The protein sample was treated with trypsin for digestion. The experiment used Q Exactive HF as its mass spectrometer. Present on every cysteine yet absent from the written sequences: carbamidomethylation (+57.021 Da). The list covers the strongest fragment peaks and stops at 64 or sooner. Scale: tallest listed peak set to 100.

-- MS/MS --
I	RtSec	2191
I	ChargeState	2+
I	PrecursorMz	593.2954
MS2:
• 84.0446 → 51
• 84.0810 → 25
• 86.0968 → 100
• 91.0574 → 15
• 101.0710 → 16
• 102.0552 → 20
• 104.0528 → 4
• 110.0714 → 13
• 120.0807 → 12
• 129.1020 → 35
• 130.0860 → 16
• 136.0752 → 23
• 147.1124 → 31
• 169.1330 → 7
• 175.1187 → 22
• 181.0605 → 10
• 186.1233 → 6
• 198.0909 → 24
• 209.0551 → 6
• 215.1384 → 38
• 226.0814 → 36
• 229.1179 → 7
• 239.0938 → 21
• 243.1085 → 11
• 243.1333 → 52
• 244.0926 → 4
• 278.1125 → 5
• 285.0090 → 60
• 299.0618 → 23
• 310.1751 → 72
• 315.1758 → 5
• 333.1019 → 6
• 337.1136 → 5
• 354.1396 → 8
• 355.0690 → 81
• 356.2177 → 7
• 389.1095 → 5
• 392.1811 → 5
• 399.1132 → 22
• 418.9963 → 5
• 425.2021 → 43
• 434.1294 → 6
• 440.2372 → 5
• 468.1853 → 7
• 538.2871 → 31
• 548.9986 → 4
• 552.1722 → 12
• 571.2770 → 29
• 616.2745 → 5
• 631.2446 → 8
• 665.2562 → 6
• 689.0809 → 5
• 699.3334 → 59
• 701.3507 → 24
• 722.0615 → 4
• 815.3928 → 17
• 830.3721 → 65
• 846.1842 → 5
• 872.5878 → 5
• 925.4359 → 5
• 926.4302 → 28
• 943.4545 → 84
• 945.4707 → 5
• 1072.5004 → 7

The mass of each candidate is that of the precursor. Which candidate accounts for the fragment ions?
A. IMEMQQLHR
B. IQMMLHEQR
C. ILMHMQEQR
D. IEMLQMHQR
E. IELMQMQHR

IELMQMQHR, choice E. Matched b and y ions stand at 2 for A, 2 for B, 2 for C, 7 for D and 9 for E.

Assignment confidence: confident
Interpreted peaks: 84.04: imm E-H2O, 86.10: imm L/I, 101.07: imm Q, 102.06: imm E, 104.05: imm M, 110.07: imm H, 175.12: y1, 215.14: a2, 243.13: b2, 356.22: b3, 440.24: y3, 571.28: y4, 699.33: y5, 830.37: y6, 926.43: y7-NH3, 943.45: y7, 1072.50: y8
Probable second peptide in the scan: ENQNYLDYK [z=2] - 147.11: y1, 244.09: b2, 310.18: y2, 425.20: y3, 538.29: y4, 701.35: y5, 815.39: y6